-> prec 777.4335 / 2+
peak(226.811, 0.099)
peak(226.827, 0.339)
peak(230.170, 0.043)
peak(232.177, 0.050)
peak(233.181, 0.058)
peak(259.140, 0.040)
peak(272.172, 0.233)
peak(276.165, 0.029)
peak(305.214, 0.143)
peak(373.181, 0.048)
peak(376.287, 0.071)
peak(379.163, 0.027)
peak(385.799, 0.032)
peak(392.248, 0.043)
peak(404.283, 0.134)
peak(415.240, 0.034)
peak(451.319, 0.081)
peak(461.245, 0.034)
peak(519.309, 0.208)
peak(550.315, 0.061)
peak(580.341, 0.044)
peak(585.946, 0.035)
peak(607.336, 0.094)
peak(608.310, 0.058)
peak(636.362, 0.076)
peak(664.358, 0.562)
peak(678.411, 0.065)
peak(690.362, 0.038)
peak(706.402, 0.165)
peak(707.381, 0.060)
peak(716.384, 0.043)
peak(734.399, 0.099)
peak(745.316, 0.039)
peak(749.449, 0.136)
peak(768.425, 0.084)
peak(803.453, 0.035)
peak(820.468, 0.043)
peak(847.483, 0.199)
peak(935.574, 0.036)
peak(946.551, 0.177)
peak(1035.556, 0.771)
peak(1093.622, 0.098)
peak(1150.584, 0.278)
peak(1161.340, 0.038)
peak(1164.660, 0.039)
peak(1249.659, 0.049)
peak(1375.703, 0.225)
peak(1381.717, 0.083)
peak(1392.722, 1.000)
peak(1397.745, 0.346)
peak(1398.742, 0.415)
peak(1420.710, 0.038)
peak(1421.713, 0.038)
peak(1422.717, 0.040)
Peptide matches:
1. (tmtpro)-VDGGTIVFANTR (firm)
Monoisotopic mass: 1552.8534 Da | Error: -0.6 ppm | From protein: RNA helicase (Bd1370, Q6MN90) | Species: Bdellovibrio bacteriovorus
What each peak is: 259.140 (y2-NH3), 276.165 (y2), 305.214 (whole tag), 373.181 (y3-NH3), 376.287 (a1), 404.283 (b1), 461.245 (y4), 519.309 (b2), 608.310 (y5), 690.362 (y6-NH3), 706.402 (a5), 707.381 (y6), 716.384 (b5-H2O), 734.399 (b5), 768.425 (prec-H2O 2+), 820.468 (y7), 847.483 (b6), 946.551 (b7), 1035.556 (y10), 1093.622 (b8), 1150.584 (y11), 1164.660 (b9)

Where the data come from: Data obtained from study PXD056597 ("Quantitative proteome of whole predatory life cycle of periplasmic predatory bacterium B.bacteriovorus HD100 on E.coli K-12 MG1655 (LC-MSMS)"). Derived from Bdellovibrio bacteriovorus HD100. Sample details: strain: HD100 and K-12 MG1655; material: cell pellet; genotype: wild type; medium: Ca/HEPES buffer. For digestion, trypsin was used. Instrument: Orbitrap Fusion Lumos.